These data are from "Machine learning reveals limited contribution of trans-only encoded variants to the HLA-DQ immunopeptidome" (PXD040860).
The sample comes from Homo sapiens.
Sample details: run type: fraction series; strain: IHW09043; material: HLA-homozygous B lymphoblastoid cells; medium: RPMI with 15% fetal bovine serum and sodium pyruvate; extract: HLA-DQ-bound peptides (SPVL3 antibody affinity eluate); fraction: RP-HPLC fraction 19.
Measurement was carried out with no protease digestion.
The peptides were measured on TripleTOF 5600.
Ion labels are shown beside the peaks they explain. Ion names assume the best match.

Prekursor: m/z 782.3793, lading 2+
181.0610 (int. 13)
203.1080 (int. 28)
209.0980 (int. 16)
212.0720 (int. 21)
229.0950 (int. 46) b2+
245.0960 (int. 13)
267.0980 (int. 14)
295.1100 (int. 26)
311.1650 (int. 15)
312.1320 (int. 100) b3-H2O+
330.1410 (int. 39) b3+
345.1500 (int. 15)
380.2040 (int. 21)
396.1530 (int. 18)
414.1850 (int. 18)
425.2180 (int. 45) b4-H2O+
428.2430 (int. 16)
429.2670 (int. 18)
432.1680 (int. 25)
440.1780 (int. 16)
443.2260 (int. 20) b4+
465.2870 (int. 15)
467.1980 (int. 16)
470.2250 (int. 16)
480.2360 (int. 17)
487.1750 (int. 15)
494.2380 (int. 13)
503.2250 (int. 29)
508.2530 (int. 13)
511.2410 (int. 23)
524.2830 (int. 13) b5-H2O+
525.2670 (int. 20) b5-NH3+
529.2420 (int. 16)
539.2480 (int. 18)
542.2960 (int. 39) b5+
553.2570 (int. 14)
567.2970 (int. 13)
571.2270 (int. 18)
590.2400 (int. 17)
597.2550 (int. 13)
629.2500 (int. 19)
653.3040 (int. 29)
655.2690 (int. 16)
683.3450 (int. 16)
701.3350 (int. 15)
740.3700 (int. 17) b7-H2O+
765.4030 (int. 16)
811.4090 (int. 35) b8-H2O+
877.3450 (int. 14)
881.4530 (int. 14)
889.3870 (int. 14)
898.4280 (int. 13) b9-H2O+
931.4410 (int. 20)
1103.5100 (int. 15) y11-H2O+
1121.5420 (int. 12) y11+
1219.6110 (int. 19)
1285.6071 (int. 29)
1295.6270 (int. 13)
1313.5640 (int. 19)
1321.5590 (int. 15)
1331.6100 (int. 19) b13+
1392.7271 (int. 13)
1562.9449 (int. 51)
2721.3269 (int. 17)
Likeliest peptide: NNTLVESASTQDALT
How sure: highly likely
Other contenders: nothing close
Modified residues: none | Formula: C63H106N18O28 | Monoisotopic mass: 1562.7424 Da | Precursor error: +1.1 ppm | Matched intensity: 32% | Cleavages seen: 5 of 14 | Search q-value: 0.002 | Source protein: Tumor necrosis factor receptor superfamily member 19 (TNFRSF19, Q9NS68) | Neutral mass: 1562.744 Da | Order not shown by the fragments: E6-A13, L14-T15